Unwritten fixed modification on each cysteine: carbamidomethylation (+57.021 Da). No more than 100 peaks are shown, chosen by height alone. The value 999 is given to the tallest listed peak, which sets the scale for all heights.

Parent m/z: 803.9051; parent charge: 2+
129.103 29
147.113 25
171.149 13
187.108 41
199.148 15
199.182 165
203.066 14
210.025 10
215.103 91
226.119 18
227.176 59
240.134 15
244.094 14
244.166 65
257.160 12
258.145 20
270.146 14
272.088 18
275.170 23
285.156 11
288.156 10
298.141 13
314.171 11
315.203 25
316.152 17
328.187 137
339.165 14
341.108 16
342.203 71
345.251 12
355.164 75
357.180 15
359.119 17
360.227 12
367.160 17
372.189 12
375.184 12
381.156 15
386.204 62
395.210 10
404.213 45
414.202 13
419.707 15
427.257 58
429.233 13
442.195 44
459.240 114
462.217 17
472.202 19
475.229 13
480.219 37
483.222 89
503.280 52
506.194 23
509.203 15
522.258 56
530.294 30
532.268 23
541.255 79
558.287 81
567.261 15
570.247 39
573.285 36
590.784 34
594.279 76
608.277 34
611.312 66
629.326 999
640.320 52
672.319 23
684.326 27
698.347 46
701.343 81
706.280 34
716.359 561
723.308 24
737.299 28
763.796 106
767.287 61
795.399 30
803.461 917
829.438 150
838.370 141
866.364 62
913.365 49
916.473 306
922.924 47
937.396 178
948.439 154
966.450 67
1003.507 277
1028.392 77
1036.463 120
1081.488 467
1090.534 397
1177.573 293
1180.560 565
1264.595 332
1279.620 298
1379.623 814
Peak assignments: y1 = 147.113 | y2 = 244.166 | y3 = 315.203 | y5 = 573.285 | y6 = 701.343 | y7(2+) = 419.707 | y8 = 966.450 | y9 = 1081.488 | y9(2+) = 541.255 | y10 = 1180.560 | y10(2+) = 590.784 | y11 = 1279.620 | y11(2+) = 640.320 | b2 = 215.103 | b3 = 328.187 | b4 = 427.257 | y1-18 = 129.103 | y6-17 = 684.326 | y8-17(2+) = 475.229 | a2 = 187.108 | precursor-17(2+) = 795.399 | int(EAP) = 298.141 | int(VVD) = 314.171 | int(VDQH) = 480.219
What it could be:
1. DVIVVDQHQEEAPK [99%]
PTMs: none
Theoretical neutral mass: 1605.7999 Da
Cleavages seen: 11 of 13
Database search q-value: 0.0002
Observed mass: 1605.796 Da
Order taken from the database: D1-V2
Probably mixed in: LIDSSSSSLSPQEQK, 2+, precursor 803.40. Ions: b2 = 227.176 | y2 = 275.170 | b3 = 342.203 | y3 = 404.213 | b4 = 429.233 | y5 = 629.326 | y6 = 716.359 | y7 = 829.438 | y8 = 916.473 | y9 = 1003.507 | y10 = 1090.534 | y11 = 1177.573 | y12 = 1264.595 | y13 = 1379.623

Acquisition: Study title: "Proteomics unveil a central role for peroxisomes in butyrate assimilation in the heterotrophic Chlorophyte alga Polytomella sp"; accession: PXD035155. The sample was prepared from Polytomella sp. SAG 198.80. Proteins were subjected to digestion with trypsin. Instrument: Q Exactive HF.